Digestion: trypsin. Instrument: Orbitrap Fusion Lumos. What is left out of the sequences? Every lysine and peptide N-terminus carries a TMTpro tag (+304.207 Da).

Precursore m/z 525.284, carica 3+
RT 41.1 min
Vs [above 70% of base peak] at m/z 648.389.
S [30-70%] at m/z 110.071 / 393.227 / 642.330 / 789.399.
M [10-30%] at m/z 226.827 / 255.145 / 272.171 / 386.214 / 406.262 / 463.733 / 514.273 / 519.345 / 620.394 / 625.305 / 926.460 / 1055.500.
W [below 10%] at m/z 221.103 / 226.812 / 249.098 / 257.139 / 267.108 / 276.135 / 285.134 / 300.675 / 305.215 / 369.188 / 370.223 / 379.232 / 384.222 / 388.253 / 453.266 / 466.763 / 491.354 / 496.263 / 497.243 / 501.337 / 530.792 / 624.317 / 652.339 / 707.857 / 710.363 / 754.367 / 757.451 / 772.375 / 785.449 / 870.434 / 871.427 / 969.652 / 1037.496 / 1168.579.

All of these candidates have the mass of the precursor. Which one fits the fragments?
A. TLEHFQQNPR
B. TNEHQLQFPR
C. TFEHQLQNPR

A

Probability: 0.99
Peak labels: 648.389 -> b3; 110.071 -> immonium H; 789.399 -> y6; 642.330 -> y5; 393.227 -> b4^2; 406.262 -> b1; 519.345 -> b2; 514.273 -> y4; 255.145 -> y2-17; 620.394 -> a3; 926.460 -> y7; 625.305 -> y5-17; 272.171 -> y2; 463.733 -> y7^2; 1055.500 -> y8; 386.214 -> y3; 772.375 -> y6-17; 369.188 -> y3-17; 785.449 -> b4; 530.792 -> b6^2; 257.139 -> int HF-28; 267.108 -> int EH; 501.337 -> b2-18; 249.098 -> int EH-18; 276.135 -> int FQ; 1168.579 -> y9; 491.354 -> a2; 466.763 -> b5^2; 285.134 -> int HF; 497.243 -> y4-17; 496.263 -> y4-18; 384.222 -> b4-18^2; 757.451 -> a4; 305.215 -> whole tag; 1037.496 -> y8-18